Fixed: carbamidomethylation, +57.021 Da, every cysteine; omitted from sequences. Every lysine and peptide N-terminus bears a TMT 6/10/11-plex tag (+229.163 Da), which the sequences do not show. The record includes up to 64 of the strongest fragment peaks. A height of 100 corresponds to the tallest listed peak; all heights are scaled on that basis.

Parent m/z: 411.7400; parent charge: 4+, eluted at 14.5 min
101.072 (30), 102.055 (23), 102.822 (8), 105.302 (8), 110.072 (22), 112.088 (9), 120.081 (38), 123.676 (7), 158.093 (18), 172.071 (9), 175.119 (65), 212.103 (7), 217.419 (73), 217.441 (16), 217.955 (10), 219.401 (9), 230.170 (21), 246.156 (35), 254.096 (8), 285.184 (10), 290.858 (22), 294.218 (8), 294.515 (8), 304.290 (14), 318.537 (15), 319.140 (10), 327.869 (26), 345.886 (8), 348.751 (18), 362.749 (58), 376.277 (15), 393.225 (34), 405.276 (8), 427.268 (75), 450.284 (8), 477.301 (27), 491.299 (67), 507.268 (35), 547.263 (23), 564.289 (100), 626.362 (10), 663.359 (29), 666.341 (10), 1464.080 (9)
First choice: KHEQVGNFAR [99%]
Modifications: only the fixed ones
Chemical formula: C67[13C]8H120N20[15N]2O19
Calculated mass: 1642.9309 Da
Matched intensity: 71%
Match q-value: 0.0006
Measured neutral mass: 1642.931 Da
Residues whose order the peaks leave open: none
Fragment ions:
101.072 30 imm Q
102.055 23 imm E
102.822 8 none
105.302 8 none
110.072 22 imm H
112.088 9 imm R-NH3
120.081 38 imm F
123.676 7 none
158.093 18 y1-NH3
172.071 9 internal-GN
175.119 65 y1
212.103 7 none
217.419 73 none
217.441 16 none
217.955 10 none
219.401 9 none
230.170 21 cleaved tag
246.156 35 y2
254.096 8 none
285.184 10 b3+++
290.858 22 none
294.218 8 b1++
294.515 8 none
304.290 14 none
318.537 15 none
319.140 10 internal-GNF
327.869 26 b4+++
345.886 8 none
348.751 18 none
362.749 58 b2++
376.277 15 none
393.225 34 y3
405.276 8 none
427.268 75 b3++
450.284 8 none
477.301 27 none
491.299 67 b4++
507.268 35 y4
547.263 23 y5-NH3
564.289 100 y5
626.362 10 b7++
663.359 29 y6
666.341 10 none
1464.080 9 none

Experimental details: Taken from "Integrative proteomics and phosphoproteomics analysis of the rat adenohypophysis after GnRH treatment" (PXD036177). Sample from Rattus norvegicus. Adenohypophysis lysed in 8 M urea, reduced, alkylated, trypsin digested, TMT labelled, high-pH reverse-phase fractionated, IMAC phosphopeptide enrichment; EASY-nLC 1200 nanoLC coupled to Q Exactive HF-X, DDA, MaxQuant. Sample conditions: material: adenohypophysis; multiplexed conditions: negative control and GnRH (gonadorelin) treated. The enzyme used for digestion was trypsin. How were the ions fragmented? By HCD.